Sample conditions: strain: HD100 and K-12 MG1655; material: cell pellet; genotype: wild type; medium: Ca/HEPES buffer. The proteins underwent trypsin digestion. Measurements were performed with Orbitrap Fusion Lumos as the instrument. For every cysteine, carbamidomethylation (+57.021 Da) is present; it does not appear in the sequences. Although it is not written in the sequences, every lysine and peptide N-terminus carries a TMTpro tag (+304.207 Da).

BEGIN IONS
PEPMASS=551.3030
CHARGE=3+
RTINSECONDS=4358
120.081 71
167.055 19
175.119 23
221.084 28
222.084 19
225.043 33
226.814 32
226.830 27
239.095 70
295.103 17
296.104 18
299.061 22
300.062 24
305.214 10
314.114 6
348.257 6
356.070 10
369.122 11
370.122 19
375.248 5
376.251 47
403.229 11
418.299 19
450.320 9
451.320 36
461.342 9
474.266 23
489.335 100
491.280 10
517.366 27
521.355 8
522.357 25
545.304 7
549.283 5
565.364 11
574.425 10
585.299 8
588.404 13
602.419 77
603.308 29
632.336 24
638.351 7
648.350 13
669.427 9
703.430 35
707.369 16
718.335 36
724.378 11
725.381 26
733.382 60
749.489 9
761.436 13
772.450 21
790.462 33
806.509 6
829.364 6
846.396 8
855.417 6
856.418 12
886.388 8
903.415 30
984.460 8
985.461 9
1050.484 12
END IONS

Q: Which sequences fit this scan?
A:
- ALIFGQDEAIDR (prob. 0.99)

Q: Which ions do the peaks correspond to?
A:
m/z 120.081: imm F
m/z 175.119: y1
m/z 305.214: whole tag
m/z 348.257: a1
m/z 376.251: b1
m/z 403.229: y3
m/z 461.342: a2
m/z 474.266: y4
m/z 489.335: b2
m/z 545.304: parent-18^3
m/z 574.425: a3
m/z 585.299: y5-18
m/z 602.419: b3
m/z 603.308: y5
m/z 718.335: y6
m/z 749.489: b4
m/z 806.509: b5
m/z 829.364: y7-17
m/z 846.396: y7
m/z 886.388: y8-17
m/z 903.415: y8
m/z 1050.484: y9
Another precursor seems to contribute: GEFSMEFAK (3+, m/z 551.96): y1 451.320, b2 491.280, y2 522.357, b3 638.351, y3 669.427, b4 725.381, b5 856.418, b6 985.461